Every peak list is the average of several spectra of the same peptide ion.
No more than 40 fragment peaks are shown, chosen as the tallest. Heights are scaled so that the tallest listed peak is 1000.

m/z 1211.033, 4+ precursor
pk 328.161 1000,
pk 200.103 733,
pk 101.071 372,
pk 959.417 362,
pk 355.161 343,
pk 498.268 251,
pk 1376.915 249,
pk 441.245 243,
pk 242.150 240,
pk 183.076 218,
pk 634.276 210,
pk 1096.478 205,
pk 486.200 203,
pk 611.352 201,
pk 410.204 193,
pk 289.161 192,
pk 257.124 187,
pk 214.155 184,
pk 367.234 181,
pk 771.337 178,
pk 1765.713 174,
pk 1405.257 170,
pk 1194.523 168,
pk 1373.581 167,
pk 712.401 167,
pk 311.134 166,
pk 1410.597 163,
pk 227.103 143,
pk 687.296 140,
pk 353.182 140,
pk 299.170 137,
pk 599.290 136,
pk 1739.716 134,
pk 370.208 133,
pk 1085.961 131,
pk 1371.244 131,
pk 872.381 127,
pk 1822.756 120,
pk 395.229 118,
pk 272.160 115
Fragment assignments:
- b3, 328.161
- b2, 200.103
- imm(Q), 101.071
- y8, 959.417
- internal-PEQ, 355.161
- b5, 498.268
- b4, 441.245
- internal-QL, 242.150
- b2-NH3, 183.076
- y5, 634.276
- y9, 1096.478
- internal-PEQM, 486.200
- b6, 611.352
- y2, 289.161
- internal-QQ, 257.124
- internal-QL-CO, 214.155
- y6, 771.337
- y11, 1373.581
- b7, 712.401
- b3-NH3, 311.134
- internal-PE, 227.103
- y11²⁺, 687.296
- internal-QLG, 299.170
- internal-PEQMI, 599.290
- internal-QQL, 370.208
- y18²⁺, 1085.961
- y7, 872.381
- y31²⁺, 1822.756
- internal-GIT, 272.160
Top hit: AQQLGITPEQMIGEMSQEHQTDFAGFN(deam)ISYDNYHSTHSEENR
How sure: 85%
Mods: deamidation on N27 | Molecular formula: C205H302N58O75S2 | Explained intensity: 79% | Bond coverage: 15 of 41 | From protein: Methionine--tRNA ligase (metG, P00959) | Taxon: Escherichia coli

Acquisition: The sample derives from Escherichia coli. Precursors were fragmented using HCD.